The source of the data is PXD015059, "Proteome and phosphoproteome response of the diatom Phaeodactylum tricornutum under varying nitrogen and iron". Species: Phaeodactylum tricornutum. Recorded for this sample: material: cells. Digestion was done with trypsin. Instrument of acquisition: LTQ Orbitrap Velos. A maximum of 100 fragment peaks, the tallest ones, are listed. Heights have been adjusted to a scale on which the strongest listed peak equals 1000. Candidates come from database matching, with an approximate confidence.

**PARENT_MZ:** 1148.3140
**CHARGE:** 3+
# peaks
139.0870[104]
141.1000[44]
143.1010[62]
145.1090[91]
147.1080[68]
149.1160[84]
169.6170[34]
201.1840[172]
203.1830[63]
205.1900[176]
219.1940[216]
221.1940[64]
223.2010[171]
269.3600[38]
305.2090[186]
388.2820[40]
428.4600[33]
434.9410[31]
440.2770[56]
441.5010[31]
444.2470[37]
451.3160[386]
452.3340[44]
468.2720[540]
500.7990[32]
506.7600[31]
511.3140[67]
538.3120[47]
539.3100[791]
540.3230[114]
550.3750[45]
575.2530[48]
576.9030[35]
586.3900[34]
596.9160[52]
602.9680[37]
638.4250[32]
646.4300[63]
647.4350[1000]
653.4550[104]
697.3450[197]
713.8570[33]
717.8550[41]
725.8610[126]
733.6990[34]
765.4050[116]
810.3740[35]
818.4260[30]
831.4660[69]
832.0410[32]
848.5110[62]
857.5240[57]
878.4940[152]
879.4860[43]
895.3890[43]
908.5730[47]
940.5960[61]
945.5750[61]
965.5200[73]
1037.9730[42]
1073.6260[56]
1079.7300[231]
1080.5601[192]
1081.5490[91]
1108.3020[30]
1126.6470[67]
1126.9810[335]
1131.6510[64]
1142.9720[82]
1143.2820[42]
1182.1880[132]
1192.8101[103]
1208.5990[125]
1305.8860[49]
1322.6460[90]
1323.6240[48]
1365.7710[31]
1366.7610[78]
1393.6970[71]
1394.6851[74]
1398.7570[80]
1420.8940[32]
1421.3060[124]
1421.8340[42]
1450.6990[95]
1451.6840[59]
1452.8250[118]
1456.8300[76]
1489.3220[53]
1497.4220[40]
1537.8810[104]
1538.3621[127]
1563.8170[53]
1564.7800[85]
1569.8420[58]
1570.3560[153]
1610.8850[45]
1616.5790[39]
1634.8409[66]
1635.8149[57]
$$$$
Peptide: (+304.21)-YAPELSDGANAGLALM(+15.99)QDIIK(+304.21)PVK(+304.21) - very high
PTMs: an iTRAQ 8-plex tag on the N-terminus, oxidation on M16, an iTRAQ 8-plex tag on K21 and an iTRAQ 8-plex tag on K24; Formula: C133[13C]21H256N37[15N]3O45S; Mass error: -3.1 ppm; Matched intensity: 53%; Backbone bonds with an ion: 18 of 23; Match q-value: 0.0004; From protein: Plant heme peroxidase family profile domain-containing protein (PTTT1_LOCUS8944, A0A8J9S1J7); Residues the ladder does not order: P3-E4, G8-A9, M16-D18, P22-V23
Matched peaks:
305.21 → cleaved tag
440.28 → a1
451.32 → y1
468.27 → b1
511.31 → a2
539.31 → b2
596.92 → y5^2+
647.44 → y3
653.46 → y6^2+
765.41 → b4
848.51 → y9^2+
878.49 → b5
908.57 → y11-CH4SO^2+
940.60 → y11^2+
965.52 → b6
1079.73 → y4
1080.56 → b7
1126.98 → parent-CH4SO^3+
1182.19 → y17^2+
1192.81 → y5
1208.60 → b9
1305.89 → y6
1322.65 → b10
1393.70 → b11
1398.76 → b21^2+
1450.70 → b12
1452.83 → y22^2+
1563.82 → b13
1634.84 → b14